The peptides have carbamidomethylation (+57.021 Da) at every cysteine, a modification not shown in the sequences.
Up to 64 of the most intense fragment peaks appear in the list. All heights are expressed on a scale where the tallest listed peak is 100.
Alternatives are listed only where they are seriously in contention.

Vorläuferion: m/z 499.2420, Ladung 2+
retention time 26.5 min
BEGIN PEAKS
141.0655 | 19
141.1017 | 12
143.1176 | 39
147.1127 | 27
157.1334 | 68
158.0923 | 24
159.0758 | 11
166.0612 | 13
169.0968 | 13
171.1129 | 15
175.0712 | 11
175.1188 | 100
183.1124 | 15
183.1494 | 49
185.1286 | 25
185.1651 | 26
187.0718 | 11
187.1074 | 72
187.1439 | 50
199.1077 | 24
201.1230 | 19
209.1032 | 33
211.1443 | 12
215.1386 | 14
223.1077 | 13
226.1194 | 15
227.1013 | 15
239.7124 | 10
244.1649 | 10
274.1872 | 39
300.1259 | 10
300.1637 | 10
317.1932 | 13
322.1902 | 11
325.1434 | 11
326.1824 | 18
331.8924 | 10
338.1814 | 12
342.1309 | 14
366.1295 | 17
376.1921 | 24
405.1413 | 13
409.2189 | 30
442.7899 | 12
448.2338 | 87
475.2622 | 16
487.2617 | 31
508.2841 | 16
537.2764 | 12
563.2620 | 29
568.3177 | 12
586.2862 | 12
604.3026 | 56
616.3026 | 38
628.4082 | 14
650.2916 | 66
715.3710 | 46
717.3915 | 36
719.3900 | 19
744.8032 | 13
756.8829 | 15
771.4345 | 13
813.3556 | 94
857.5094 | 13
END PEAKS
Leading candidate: ALYSDMAAR
Certainty: 99%
Next best: n/a
Modified residues: none
Theoretical neutral mass: 996.4699 Da
Precursor mass error: -0.4 ppm
Source protein: 60S ribosomal protein L20 (MMYC01_200663, A0A175WJ80)
Location: 106-114
Taxon: Madurella mycetomatis
Observed mass: 996.469 Da
Order not shown by the fragments: A1-L2
Labelled peaks: 175.12 [y1+] | 317.19 [y3+] | 448.23 [y4+] | 563.26 [y5+] | 650.29 [y6+] | 813.36 [y7+] | 185.13 [b2+] | 158.09 [y1-NH3+] | 300.16 [y3-NH3+] | 157.13 [a2+] | 366.13 [internal YSD] | 405.14 [internal SDMA]

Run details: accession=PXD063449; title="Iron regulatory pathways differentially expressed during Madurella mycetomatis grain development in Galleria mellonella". Taxonomy: Madurella mycetomatis. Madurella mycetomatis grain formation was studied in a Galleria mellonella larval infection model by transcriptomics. Conditions of this sample: strain: MM55; material: mycelia; treatment: iron limitation; time: 7 days; medium: iron-deplete yeast nitrogen base with glucose and glutamine, pH 6.5; extract: SDS lysate, FASP tryptic digest. The digestion used trypsin. Acquisition details: instrument Q Exactive, fragmentation HCD.